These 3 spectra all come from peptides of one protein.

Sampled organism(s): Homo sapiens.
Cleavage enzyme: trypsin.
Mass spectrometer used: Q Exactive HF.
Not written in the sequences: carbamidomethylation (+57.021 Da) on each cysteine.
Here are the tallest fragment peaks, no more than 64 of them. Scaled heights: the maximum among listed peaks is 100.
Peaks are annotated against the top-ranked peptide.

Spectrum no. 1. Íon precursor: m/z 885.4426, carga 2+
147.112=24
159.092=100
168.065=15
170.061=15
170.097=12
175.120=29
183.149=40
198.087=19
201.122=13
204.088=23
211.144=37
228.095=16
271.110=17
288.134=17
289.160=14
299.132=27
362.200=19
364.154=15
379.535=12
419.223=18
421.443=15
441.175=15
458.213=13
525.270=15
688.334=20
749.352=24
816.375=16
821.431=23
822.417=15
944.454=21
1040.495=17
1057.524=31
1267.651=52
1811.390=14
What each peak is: 147.112 is y1 +K; 362.200 is y3 +NT; 525.270 is y4 +Y; 688.334 is y5 +Y; 816.375 is y6 +Q; 944.454 is y7 +Q; 1057.524 is y8 +L; 1267.651 is y10 +PI; 288.134 is b2 +WT; 1040.495 is y8-NH3; 183.149 is internal PI-CO; 211.144 is internal PI; 441.175 is internal YYN; 159.092 is W immonium
Candidate: WTGSAPILQQYYNTK [firm]

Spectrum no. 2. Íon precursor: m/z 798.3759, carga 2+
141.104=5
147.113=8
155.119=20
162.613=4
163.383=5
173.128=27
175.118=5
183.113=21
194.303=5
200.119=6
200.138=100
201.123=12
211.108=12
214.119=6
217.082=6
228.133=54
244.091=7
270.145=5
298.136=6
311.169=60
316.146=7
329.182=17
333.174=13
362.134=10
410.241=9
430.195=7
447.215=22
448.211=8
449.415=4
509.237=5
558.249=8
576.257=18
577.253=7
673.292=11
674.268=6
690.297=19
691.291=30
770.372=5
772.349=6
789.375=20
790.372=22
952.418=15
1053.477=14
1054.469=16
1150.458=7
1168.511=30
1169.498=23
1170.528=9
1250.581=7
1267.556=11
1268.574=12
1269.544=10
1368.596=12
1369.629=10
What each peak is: 147.113 is y1 +K; 333.174 is y3 +GE; 447.215 is y4 +N; 576.257 is y5 +E; 690.297 is y6 +N; 789.375 is y7 +V; 952.418 is y8 +Y; 1053.477 is y9 +T; 1168.511 is y10 +D; 1267.556 is y11 +V; 1368.596 is y12 +T; 228.133 is b2 +NL; 329.182 is b3 +T; 316.146 is y3-NH3; 430.195 is y4-NH3; 558.249 is y5-H2O; 772.349 is y7-NH3; 211.108 is b2-NH3; 311.169 is b3-H2O; 410.241 is b4-H2O; 790.372 is b7-NH3; 200.138 is a2; 173.128 is internal TV-CO; 183.113 is internal TV-H2O; 201.123 is internal TV; 217.082 is internal DT; 244.091 is internal NE
Candidate: NLTVDTYVNENGEK [good]

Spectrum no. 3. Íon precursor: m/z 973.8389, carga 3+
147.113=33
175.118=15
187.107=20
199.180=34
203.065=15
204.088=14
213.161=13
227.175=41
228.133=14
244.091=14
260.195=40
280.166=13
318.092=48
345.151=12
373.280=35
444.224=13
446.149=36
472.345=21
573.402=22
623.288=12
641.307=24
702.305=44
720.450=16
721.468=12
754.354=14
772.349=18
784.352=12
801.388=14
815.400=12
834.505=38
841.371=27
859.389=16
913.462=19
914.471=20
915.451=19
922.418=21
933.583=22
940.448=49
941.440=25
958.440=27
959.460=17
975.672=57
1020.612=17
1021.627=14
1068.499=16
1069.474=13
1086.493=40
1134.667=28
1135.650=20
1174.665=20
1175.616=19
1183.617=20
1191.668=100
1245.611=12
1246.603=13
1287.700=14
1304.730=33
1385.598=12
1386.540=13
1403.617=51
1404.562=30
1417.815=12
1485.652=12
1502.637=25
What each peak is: 147.113 is y1 +K; 260.195 is y2 +L; 373.280 is y3 +I; 472.345 is y4 +V; 573.402 is y5 +T; 834.505 is y7 +NF; 933.583 is y8 +V; 1020.612 is y9 +S; 1134.667 is y10 +N; 1191.668 is y11 +G; 1417.815 is y13 +LL; 244.091 is b2 +EN; 641.307 is b5 +FLH; 772.349 is b6 +M; 859.389 is b7 +S; 958.440 is b8 +V; 1086.493 is b9 +Q; 1403.617 is b12 +SDD; 702.305 is b12++; 1502.637 is b13 +V; 1174.665 is y11-NH3; 623.288 is b5-H2O; 841.371 is b7-H2O; 940.448 is b8-H2O; 1068.499 is b9-H2O; 1069.474 is b9-NH3; 1385.598 is b12-H2O; 1386.540 is b12-NH3; 1485.652 is b13-NH3; 941.440 is b17-H2O++; 187.107 is internal SV; 199.180 is internal LL-CO; 203.065 is internal SD; 213.161 is internal VL; 227.175 is internal LL; 228.133 is internal VQ; 318.092 is internal SDD; 446.149 is internal QSDD
Candidate: ENFLHMSVQSDDVLLGNSVNFTVILK [firm]

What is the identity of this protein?
Protein-glutamine gamma-glutamyltransferase 4 (TGM4, P49221).

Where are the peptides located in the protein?
WTGSAPILQQYYNTK (246-260), NLTVDTYVNENGEK (301-314), ENFLHMSVQSDDVLLGNSVNFTVILK (470-495).

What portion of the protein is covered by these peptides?
8% (55 of 684 residues).